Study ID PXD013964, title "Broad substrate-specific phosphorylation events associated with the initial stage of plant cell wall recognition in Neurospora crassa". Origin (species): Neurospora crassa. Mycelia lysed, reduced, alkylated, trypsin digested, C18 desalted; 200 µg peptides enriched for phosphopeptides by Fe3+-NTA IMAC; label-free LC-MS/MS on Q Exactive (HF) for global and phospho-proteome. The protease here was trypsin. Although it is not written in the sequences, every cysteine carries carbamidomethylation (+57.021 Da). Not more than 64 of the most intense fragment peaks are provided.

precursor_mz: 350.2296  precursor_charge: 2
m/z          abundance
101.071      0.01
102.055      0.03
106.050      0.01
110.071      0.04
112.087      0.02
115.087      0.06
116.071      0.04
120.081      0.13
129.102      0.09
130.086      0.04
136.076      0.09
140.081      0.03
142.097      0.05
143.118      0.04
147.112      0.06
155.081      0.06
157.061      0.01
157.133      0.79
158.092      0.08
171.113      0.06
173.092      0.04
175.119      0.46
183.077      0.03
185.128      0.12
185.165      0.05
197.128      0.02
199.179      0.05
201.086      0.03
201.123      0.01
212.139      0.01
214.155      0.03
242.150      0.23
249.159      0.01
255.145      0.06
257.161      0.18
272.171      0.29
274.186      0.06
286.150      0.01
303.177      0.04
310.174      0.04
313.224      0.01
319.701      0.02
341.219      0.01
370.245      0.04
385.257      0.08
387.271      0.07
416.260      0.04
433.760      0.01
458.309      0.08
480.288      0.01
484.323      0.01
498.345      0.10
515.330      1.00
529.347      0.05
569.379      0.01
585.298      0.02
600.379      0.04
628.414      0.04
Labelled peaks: {"175.119": "y1", "274.186": "y2", "387.271": "y3", "458.309": "y4", "515.330": "y5", "628.414": "y6", "185.128": "b2", "242.150": "b3", "158.092": "y1-NH3", "257.161": "y2-NH3", "370.245": "y3-NH3", "157.133": "a2", "214.155": "a3", "143.118": "internal-LG-CO", "171.113": "internal-LG", "341.219": "internal-GAIV", "112.087": "immonium R-NH3"}
Assignment: ALGAIVR
Confidence: 0.50
Also possible: AIGAIVR, 0.50
These differ only by I and L, which have the same mass.